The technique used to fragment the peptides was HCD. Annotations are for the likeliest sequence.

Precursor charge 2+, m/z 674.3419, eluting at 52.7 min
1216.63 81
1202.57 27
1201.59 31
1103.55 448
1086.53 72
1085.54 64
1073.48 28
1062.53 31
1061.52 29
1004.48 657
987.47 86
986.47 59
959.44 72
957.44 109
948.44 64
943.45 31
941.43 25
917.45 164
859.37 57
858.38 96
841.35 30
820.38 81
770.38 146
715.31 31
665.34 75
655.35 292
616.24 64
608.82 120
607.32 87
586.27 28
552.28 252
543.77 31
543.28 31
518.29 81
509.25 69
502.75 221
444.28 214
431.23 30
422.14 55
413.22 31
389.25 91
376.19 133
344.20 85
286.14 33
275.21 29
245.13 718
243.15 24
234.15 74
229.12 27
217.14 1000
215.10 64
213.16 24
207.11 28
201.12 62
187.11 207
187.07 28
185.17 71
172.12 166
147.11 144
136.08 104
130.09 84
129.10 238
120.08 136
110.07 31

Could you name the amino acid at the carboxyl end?
Lysine, i.e. K.

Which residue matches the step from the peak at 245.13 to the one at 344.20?
The observed gap, 99.07, agrees with the residue mass of valine (V), 99.07.

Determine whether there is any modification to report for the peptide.
Nope.

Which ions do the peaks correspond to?
147.11 [y1 +K], 275.21 [y2 +K], 389.25 [y3 +N], 518.29 [y4 +E], 655.35 [y5 +H], 770.38 [y6 +D], 917.45 [y7 +F], 1004.48 [y8 +S], 502.75 [y8^2+], 1103.55 [y9 +V], 552.28 [y9^2+], 1216.63 [y10 +L], 608.82 [y10^2+], 245.13 [b2 +ML], 344.20 [b3 +V], 431.23 [b4 +S], 959.44 [b8], 1073.48 [b9 +N], 129.10 [y1-18], 130.09 [y1-17], 986.47 [y8-18], 987.47 [y8-17], 1085.54 [y9-18], 1086.53 [y9-17], 543.28 [y9-18^2+], 543.77 [y9-17^2+], 413.22 [b4-18], 217.14 [a2], 665.34 [precursor-18^2+], 185.17 [internal LV-28], 187.11 [internal VS], 213.16 [internal LV], 243.15 [internal NK], 509.25 [internal HENK], 110.07 [immonium H], 120.08 [immonium F]

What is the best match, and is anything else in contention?
MLVSFDHENKK [confident, 99%]

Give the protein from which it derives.
Glutamate--cysteine ligase catalytic subunit (GCLC, P48506), residues 54 to 64.

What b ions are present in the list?
b2, b3, b4, b8 and b9.